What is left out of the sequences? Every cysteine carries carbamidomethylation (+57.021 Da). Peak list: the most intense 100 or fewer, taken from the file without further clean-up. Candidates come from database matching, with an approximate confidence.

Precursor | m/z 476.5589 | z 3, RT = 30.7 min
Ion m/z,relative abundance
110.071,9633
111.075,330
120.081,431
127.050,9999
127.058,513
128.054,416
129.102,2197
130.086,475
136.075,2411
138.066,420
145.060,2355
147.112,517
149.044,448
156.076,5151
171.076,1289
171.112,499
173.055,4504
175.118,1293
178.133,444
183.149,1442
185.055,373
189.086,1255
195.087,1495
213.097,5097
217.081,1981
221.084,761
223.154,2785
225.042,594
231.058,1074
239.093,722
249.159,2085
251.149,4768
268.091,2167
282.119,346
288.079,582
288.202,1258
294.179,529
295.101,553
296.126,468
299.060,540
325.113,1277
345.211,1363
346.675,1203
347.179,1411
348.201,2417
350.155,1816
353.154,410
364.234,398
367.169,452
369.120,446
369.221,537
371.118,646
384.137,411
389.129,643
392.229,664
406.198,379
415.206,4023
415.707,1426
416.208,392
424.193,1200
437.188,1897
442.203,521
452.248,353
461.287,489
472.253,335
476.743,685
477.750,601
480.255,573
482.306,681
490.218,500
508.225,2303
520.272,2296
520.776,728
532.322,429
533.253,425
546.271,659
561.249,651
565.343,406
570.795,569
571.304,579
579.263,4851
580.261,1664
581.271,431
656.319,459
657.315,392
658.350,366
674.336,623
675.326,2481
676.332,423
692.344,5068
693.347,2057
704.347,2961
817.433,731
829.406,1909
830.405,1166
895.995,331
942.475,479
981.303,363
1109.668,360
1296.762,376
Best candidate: GDDTPLHLAASHGH
Confidence: secure
Chemical formula: C60H90N20O21
Precursor mass error: -2.8 ppm
Intensity explained: 59%
Labelled peaks: Imm-H at 110.071 | Imm-H 13C at 111.075 | y1-H2O at 138.066 | a2 at 145.060 | y1 at 156.076 | b2 at 173.055 | internal DT-CO at 189.086 | y2-H2O at 195.087 | y2 at 213.097 | internal DT at 217.081 | internal LH-CO at 223.154 | internal DD at 231.058 | internal LH at 251.149 | internal SHG at 282.119 | b3 at 288.079 | y7 2+ at 346.675 | internal PLH at 348.201 | y3 at 350.155 | internal ASHG at 353.154 | internal LHL at 364.234 | internal AASH at 367.169 | b4-H2O at 371.118 | b4 at 389.129 | y8-H2O 2+ at 406.198 | y8 2+ at 415.206 | y8 2+ 13C at 415.707 | y8 2+ 13C2 at 416.208 | y4 at 437.188 | internal PLHL at 461.287 | y5-H2O at 490.218 | y5 at 508.225 | y10 2+ at 520.272 | y10 2+ 13C at 520.776 | internal PLHLA at 532.322 | y6-H2O at 561.249 | y11 2+ at 570.795 | y6 at 579.263 | y7-H2O at 674.336 | y7 at 692.344 | y7 13C at 693.347 | y8 at 829.406 | y8 13C at 830.405 | y9 at 942.475

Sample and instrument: The sample material stems from Homo sapiens. MS2 fragmentation method: HCD.